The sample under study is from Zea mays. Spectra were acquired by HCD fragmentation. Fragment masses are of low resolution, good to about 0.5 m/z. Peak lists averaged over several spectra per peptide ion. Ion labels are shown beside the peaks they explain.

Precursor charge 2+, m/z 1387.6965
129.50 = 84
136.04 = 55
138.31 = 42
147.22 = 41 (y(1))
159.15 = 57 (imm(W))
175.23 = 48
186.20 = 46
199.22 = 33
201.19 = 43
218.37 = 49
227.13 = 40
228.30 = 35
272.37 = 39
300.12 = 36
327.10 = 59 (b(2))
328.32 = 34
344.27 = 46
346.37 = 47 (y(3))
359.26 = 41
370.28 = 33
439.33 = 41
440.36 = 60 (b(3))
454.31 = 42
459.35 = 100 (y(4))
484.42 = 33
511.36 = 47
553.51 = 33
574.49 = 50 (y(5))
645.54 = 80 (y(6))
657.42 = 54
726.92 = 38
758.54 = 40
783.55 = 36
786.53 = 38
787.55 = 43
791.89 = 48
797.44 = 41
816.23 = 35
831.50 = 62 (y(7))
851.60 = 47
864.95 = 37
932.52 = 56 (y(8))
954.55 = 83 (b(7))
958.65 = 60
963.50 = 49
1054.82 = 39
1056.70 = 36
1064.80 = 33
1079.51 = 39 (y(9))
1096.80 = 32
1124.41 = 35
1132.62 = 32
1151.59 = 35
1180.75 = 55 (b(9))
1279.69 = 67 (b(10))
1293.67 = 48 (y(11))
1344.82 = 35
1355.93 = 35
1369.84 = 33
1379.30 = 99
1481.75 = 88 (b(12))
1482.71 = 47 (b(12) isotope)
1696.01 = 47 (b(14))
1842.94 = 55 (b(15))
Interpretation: YYLLMNRPEVSDTLFTWADLQAK
Match confidence: 99%
PTMs: none | Formula: C128H192N30O37S | Calculated mass: 2773.3785 Da | Order not fixed by the main ion series: L4-R7, P8-E9, S11-D12, T13-L14, Q21-A22